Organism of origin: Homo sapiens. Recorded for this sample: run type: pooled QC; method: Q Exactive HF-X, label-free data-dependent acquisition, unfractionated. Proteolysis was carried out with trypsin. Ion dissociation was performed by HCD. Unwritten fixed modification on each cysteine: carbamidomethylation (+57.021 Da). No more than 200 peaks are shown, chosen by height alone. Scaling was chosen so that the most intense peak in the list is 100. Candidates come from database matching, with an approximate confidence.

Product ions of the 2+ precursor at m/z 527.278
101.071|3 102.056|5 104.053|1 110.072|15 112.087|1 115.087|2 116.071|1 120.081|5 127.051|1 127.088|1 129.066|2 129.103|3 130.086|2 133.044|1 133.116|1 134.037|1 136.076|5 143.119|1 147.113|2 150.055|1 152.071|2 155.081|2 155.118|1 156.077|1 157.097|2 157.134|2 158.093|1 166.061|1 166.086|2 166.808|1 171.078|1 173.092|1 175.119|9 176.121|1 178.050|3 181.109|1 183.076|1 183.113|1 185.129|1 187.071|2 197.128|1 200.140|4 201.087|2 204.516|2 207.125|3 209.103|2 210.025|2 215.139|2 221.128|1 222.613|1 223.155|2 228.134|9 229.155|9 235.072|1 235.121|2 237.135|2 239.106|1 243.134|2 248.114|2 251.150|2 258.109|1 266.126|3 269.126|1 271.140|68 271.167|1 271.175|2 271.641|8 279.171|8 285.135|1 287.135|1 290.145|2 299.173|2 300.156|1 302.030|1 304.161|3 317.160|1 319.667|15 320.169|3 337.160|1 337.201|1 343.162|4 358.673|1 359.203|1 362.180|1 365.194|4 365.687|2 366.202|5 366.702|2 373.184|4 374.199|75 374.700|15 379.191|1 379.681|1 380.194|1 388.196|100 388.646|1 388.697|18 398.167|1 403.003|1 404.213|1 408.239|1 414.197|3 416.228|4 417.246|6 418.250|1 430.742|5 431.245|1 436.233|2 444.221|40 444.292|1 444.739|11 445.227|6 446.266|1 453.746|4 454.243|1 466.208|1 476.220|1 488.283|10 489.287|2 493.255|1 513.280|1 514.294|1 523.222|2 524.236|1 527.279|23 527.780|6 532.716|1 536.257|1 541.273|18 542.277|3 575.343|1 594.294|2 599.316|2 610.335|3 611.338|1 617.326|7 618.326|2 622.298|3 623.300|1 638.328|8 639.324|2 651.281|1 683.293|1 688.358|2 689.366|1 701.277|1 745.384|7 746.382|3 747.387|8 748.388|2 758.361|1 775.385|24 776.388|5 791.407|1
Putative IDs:
#1 RSEAPPHIF [98%]
Modified residues: none
Monoisotopic mass: 1052.5403 Da
Matched intensity: 58%
Bonds covered: 6 of 8
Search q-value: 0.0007
Precursor neutral mass: 1052.541 Da
Stretches of unproven order: R1-E3
Assigned peaks:
* 102.056 = imm. E
* 110.072 = imm. H
* 112.087 = imm. R-NH3
* 120.081 = imm. F
* 166.086 = y1
* 173.092 = int. EA-CO
* 183.076 = int. EA-H2O
* 201.087 = int. EA
* 207.125 = int. PH-CO
* 222.613 = b4(2+)
* 223.155 = int. HI-CO
* 235.121 = int. PH
* 251.150 = int. HI
* 271.140 = b5(2+)
* 271.641 = b5(2+) isotope
* 279.171 = y2
* 319.667 = b6(2+)
* 320.169 = b6(2+) isotope
* 373.184 = b3
* 379.191 = b7-H2O(2+)
* 379.681 = b7-NH3(2+)
* 388.196 = b7(2+)
* 388.697 = b7(2+) isotope
* 416.228 = y3
* 444.221 = b4
* 444.739 = b8(2+)
* 445.227 = b4 isotope
* 513.280 = y4
* 527.279 = parent(2+)
* 527.780 = parent(2+) isotope
* 541.273 = b5
* 542.277 = b5 isotope
* 610.335 = y5
* 611.338 = y5 isotope
* 638.328 = b6
* 747.387 = a7
* 748.388 = a7 isotope
* 758.361 = b7-NH3
* 775.385 = b7
* 776.388 = b7 isotope